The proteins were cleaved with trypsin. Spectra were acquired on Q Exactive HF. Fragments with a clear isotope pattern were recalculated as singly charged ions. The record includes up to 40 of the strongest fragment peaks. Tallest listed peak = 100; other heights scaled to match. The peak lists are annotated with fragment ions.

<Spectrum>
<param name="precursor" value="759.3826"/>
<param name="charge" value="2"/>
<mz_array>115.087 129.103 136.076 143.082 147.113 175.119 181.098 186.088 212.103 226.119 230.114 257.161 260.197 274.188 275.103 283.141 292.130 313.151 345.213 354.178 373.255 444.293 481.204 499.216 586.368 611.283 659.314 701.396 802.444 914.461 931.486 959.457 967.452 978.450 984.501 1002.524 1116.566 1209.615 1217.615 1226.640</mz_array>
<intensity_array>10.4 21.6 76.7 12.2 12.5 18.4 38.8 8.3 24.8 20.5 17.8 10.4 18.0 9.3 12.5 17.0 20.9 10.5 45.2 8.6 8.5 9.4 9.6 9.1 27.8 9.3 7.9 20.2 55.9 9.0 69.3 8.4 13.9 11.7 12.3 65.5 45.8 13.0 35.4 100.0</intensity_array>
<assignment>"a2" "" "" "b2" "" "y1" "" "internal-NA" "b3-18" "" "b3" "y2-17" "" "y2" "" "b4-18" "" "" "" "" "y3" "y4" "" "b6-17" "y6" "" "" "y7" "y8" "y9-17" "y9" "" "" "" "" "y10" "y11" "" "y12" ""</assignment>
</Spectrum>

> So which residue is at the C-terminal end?
Arginine, i.e. R.

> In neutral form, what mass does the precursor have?
Multiplying (m/z − 1.00728) by 2 gives a neutral mass of 1516.751 Da.

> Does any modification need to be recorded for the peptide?
No.

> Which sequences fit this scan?
1. AASATNAETDAAAVVR | 99%

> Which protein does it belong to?
Pru domain-containing protein (SMACR_05728, A0A8S8ZEJ6), residues 211 to 226.